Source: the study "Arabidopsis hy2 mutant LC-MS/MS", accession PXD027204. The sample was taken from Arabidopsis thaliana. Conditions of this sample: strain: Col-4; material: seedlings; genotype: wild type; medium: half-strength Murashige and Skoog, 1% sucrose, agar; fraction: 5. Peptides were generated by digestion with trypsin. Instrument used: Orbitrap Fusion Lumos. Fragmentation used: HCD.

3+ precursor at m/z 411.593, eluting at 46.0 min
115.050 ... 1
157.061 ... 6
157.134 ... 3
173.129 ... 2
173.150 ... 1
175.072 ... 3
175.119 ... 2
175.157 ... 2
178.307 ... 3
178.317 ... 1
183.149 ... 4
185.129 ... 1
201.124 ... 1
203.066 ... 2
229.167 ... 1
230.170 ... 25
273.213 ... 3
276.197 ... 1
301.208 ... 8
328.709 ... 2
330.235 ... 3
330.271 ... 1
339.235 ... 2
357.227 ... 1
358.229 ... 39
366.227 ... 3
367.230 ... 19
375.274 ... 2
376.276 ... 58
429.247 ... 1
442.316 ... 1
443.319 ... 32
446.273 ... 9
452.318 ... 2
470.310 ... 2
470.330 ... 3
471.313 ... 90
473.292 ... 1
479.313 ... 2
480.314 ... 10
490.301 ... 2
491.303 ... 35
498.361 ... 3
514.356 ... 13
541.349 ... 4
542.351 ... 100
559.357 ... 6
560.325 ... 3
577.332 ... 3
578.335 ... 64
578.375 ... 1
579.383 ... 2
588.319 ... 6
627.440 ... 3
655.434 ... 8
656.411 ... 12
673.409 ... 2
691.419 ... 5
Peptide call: (tmt)-AGIALSDK(tmt)
Confidence: 0.99
Intensity explained: 81% | Bond coverage: 7 of 7 | Precursor neutral mass: 1231.757 Da
Marked peaks: 376.28 -> y1, 491.30 -> y2, 578.34 -> y3, 691.42 -> y4, 301.21 -> b1, 358.23 -> b2, 471.31 -> b3, 542.35 -> b4, 655.43 -> b5, 473.29 -> y2-18, 560.33 -> y3-18, 673.41 -> y4-18, 273.21 -> a1, 330.24 -> a2, 443.32 -> a3, 514.36 -> a4, 627.44 -> a5, 157.13 -> int(IA-28), 173.13 -> int(LS-28), 175.07 -> int(SD-28), 185.13 -> int(IA), 201.12 -> int(LS), 203.07 -> int(SD), 230.17 -> tag ion